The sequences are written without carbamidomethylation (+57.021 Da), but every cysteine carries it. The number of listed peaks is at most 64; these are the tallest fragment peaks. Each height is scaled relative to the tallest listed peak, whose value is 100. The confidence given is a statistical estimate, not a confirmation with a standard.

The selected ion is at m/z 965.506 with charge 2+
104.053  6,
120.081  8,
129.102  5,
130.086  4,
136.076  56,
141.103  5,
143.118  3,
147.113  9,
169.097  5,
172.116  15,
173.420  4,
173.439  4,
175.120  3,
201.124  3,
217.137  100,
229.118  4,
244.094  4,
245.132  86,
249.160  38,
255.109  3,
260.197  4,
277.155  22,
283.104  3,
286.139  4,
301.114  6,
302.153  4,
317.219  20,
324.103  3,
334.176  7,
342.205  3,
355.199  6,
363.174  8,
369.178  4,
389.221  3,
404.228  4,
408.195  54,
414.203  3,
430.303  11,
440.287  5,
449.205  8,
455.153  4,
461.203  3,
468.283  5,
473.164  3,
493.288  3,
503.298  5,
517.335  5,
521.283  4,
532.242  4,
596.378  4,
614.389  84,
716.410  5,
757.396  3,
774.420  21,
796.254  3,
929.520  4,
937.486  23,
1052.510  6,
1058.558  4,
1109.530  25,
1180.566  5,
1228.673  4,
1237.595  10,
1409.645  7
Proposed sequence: APFTN(+0.98)GLGLENVNVVTQR, likely
Peak assignments: imm(F) 120.081, a2 141.103, b2 169.097, y6 716.410, y4 503.298, y8 929.520, y9 1058.558, y3 404.228, b5 532.242, y11 1228.673, y1 175.120, y14^2+ 757.396

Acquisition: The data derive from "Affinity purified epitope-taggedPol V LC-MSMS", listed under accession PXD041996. Sample: Arabidopsis thaliana. Recorded for this sample: strain: T87 cell line; material: cultured cells; genotype: stably expressing 3xFLAG-10xHis-NRPE1 and GFP; extract: anti-FLAG affinity purified Pol V complex; medium: JPL3 medium. The protease used was trypsin. The spectra come from Q Exactive, and fragmentation was by HCD.